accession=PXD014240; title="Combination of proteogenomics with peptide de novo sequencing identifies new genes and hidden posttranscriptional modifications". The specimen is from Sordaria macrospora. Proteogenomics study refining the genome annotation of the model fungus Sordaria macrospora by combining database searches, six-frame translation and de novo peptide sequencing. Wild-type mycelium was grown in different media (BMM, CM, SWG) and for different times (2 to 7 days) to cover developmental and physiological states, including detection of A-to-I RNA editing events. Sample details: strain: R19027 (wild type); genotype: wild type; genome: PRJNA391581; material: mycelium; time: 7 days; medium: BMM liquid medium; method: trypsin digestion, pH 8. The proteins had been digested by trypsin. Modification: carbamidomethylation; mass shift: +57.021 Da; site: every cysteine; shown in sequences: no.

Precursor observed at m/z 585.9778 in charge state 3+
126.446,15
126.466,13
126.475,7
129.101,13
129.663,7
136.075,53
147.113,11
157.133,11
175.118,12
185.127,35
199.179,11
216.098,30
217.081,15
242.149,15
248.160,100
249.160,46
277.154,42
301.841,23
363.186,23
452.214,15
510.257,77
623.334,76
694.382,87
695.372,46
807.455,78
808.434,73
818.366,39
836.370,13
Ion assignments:
147.113,y1
248.160,y2
363.186,y3
510.257,y4
623.334,y5
694.382,y6
807.455,y7
277.154,b2
836.370,b9
129.101,y1-H2O
818.366,b9-H2O
249.160,a2
157.133,LA-CO internal
185.127,LA internal
216.098,TGG internal
217.081,DT internal
136.075,imm Y
Peptide: YLATGGADSIIALFDTK
Match confidence: 0.99
PTMs: none
Monoisotopic mass: 1754.9091 Da
Error: +1.4 ppm
Intensity explained: 76%
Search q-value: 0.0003
Protein match: THO complex subunit 3 (SMACR_04264, A0A8S8ZPG3)
Residues: 239-255
Protein's organism: Sordaria macrospora
Stretches of unproven order: Y1-L2, A3-S9